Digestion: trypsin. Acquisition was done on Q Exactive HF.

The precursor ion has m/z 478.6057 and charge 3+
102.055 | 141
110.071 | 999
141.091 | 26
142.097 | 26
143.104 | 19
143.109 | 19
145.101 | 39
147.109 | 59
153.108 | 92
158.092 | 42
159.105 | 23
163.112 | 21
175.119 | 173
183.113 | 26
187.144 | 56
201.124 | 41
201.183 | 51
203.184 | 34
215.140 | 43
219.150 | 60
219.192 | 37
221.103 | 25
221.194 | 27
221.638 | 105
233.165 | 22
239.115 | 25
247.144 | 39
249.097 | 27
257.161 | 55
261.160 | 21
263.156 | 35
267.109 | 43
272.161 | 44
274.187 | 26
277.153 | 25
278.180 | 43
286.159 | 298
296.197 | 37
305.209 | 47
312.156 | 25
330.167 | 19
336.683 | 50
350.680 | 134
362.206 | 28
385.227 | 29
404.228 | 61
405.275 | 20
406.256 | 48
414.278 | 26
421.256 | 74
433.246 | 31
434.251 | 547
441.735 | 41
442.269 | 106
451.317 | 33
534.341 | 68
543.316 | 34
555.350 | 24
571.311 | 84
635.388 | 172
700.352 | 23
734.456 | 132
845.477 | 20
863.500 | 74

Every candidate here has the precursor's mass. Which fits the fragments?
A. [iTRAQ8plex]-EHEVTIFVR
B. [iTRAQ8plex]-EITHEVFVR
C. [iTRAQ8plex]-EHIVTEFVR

The answer is A, [iTRAQ8plex]-EHEVTIFVR. For the b and y ions, the match counts are 12 for A, 4 for B and 7 for C.

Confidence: confident
Labelled peaks:
102.055: imm E
110.071: imm H
158.092: y1-NH3
175.119: y1
183.113: int(VT-H2O)
187.144: int(TI-CO)
201.124: int(VT)
215.140: int(TI)
219.150: int(FV-CO)
233.165: int(IF-CO)
239.115: int(HE-CO)
247.144: int(FV)
249.097: int(HE-H2O)
257.161: y2-NH3
261.160: int(IF)
267.109: int(HE)
274.187: y2
277.153: b2-H2O++
286.159: b2++
312.156: int(EVT-H2O)
330.167: int(EVT)
350.680: b3++
362.206: int(TIF)
404.228: y3-NH3
406.256: a1
421.256: y3
434.251: b1
441.735: b5-H2O++
534.341: y4
543.316: a2
571.311: b2
635.388: y5
700.352: b3
734.456: y6
845.477: y7-H2O
863.500: y7